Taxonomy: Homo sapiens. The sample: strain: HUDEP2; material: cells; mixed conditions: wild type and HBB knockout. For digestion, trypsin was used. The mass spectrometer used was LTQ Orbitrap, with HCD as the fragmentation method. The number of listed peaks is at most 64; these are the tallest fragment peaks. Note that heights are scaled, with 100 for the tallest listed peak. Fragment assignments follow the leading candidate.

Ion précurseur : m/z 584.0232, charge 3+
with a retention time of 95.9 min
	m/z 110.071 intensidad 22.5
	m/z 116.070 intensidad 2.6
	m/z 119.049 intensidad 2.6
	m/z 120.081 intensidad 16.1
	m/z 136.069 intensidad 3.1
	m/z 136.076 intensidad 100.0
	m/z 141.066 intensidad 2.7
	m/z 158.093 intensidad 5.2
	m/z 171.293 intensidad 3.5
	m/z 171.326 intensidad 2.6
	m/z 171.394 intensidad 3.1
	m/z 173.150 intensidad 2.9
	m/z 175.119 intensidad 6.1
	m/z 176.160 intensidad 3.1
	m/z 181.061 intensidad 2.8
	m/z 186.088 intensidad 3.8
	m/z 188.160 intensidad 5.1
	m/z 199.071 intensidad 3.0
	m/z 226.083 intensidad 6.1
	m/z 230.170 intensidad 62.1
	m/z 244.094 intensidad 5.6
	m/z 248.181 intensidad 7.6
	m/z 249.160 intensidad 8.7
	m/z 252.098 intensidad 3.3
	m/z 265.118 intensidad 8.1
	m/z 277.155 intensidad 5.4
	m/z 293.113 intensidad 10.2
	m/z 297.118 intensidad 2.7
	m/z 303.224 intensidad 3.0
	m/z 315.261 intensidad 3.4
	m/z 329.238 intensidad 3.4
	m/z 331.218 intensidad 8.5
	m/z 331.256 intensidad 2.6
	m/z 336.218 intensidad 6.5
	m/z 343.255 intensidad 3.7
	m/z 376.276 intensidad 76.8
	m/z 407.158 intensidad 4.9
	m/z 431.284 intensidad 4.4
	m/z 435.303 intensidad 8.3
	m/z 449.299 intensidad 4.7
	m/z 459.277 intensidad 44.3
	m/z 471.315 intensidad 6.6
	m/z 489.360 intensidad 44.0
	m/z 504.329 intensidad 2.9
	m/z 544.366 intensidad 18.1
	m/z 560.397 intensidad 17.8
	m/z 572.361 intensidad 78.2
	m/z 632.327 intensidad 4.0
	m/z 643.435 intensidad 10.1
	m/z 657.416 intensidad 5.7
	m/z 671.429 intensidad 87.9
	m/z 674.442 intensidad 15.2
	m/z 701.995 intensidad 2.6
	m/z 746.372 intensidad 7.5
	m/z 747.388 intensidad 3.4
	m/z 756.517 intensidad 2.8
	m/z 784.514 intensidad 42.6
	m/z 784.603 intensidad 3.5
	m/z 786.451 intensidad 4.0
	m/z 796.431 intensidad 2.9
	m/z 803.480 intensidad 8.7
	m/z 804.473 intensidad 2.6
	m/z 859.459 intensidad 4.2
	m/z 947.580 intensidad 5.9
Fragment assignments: 376.276 is y1 | 489.360 is y2 | 560.397 is y3 | 674.442 is y4 | 803.480 is y5 | 331.218 is b1 | 459.277 is b2 | 572.361 is b3 | 671.429 is b4 | 784.514 is b5 | 947.580 is b6 | 657.416 is y4-NH3 | 786.451 is y5-NH3 | 303.224 is a1 | 431.284 is a2 | 544.366 is a3 | 643.435 is a4 | 756.517 is a5 | 158.093 is internal NA-CO | 186.088 is internal NA | 226.083 is internal EN-H2O | 244.094 is internal EN | 249.160 is internal LY-CO | 265.118 is internal YE-CO | 277.155 is internal LY | 293.113 is internal YE | 407.158 is internal YEN | 136.076 is Imm-Y | 230.170 is cleaved tag
Best candidate: (+229.16)-TQLVLYENALK(+229.16)
Match probability: 99%
Modified residues: a TMT 6/10/11-plex tag on the N-terminus and a TMT 6/10/11-plex tag on K11 | Formula: C75[13C]8H138N16[15N]2O22 | Mass error: +2.0 ppm | Intensity explained: 81% | Cleavages seen: 10 of 10 | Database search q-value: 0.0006 | Protein: FH1/FH2 domain-containing protein 1 (FHOD1, Q9Y613) | Location: 325-335 | Taxon: Homo sapiens | Measured neutral mass: 1749.048 Da | Order taken from the database: none